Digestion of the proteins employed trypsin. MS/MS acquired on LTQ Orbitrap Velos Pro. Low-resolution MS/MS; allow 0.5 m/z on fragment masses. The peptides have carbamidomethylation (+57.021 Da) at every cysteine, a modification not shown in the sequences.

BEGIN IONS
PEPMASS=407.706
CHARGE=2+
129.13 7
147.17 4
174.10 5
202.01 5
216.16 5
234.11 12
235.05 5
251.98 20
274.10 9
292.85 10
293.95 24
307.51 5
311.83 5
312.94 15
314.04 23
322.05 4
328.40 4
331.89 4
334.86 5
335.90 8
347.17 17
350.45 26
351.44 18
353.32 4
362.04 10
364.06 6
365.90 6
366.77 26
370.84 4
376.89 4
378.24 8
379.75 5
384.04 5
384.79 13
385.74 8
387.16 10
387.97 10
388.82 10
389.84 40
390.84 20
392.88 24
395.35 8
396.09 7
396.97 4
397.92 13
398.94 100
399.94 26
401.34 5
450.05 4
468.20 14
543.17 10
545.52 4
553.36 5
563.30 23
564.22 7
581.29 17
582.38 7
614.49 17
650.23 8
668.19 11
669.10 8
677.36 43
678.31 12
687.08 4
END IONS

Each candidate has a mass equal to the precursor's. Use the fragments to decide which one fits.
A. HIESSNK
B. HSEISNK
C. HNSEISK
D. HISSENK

It's C: HNSEISK.

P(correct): 0.95
What each peak is: 129.13 is y1-H2O+; 147.17 is y1+; 216.16 is y2-H2O+; 234.11 is y2+ or b2-H2O+; 251.98 is b2+; 322.05 is b3-NH3+; 347.17 is y3+; 398.94 is parent-H2O++; 468.20 is b4+; 563.30 is y5+; 581.29 is b5+; 582.38 is b5+ M+1; 650.23 is b6-H2O+; 668.19 is b6+; 677.36 is y6+; 678.31 is y6+ M+1